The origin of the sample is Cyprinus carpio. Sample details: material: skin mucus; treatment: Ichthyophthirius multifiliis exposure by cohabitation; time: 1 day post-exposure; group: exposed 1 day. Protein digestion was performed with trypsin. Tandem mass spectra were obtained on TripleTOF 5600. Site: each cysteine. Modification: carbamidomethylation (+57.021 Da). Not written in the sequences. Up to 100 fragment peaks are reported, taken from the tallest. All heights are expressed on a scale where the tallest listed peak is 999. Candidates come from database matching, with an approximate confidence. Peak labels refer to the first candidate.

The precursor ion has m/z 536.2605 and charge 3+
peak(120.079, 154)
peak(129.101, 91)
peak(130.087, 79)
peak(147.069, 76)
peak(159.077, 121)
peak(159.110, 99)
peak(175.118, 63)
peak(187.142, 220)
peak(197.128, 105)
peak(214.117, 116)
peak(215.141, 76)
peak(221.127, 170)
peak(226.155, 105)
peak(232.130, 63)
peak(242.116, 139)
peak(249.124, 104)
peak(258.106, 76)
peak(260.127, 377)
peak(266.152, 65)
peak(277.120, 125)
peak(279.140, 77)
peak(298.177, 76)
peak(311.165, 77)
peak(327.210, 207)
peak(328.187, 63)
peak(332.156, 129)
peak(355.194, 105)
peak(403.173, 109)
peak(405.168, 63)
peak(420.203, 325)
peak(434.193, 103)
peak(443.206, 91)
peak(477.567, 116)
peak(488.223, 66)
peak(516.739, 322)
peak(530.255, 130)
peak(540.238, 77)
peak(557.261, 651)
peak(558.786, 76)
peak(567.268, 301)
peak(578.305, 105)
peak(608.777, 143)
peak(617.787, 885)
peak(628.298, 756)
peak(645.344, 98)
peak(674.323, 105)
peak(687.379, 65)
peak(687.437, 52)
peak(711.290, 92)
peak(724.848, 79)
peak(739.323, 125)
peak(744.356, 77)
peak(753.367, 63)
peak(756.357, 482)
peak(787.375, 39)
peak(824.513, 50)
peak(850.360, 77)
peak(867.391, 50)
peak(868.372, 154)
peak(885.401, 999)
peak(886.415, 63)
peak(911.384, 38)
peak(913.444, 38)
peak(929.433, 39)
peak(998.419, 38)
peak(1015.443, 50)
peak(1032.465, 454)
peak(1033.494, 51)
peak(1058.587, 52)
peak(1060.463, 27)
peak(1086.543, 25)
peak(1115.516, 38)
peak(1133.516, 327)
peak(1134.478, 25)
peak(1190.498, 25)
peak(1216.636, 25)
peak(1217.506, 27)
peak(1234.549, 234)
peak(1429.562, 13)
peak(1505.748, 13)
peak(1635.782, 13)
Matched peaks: 175.12 -> y1, 420.20 -> y3, 557.26 -> y4, 628.30 -> y5, 756.36 -> y6, 885.40 -> y7, 443.21 -> y7^2, 1032.47 -> y8, 516.74 -> y8^2, 1133.52 -> y9, 567.27 -> y9^2, 1234.55 -> y10, 617.79 -> y10^2, 674.32 -> y11^2, 724.85 -> y12^2, 753.37 -> y13^2, 159.08 -> b2, 260.13 -> b3, 403.17 -> y3-NH3, 540.24 -> y4-NH3, 739.32 -> y6-NH3, 867.39 -> y7-H2O, 868.37 -> y7-NH3, 434.19 -> y7-H2O^2, 1015.44 -> y8-NH3, 1115.52 -> y9-H2O, 608.78 -> y10-H2O^2, 744.36 -> y13-H2O^2, 242.12 -> b3-H2O, 355.19 -> b4-H2O, 1033.49 -> b10-NH3, 232.13 -> a3, 530.26 -> prec-H2O^3, 187.14 -> internal TI-CO, 197.13 -> internal TI-H2O, 215.14 -> internal TI, 221.13 -> internal TF-CO, 249.12 -> internal TF, 258.11 -> internal EQ, 277.12 -> internal FE, 120.08 -> imm. F
Candidate sequences: {"TGTITTFEQAHNMR": "99%"}
Chemical formula: C67H107N21O23S; Theoretical neutral mass: 1605.7569 Da; Residues whose order the peaks leave open: N12-M13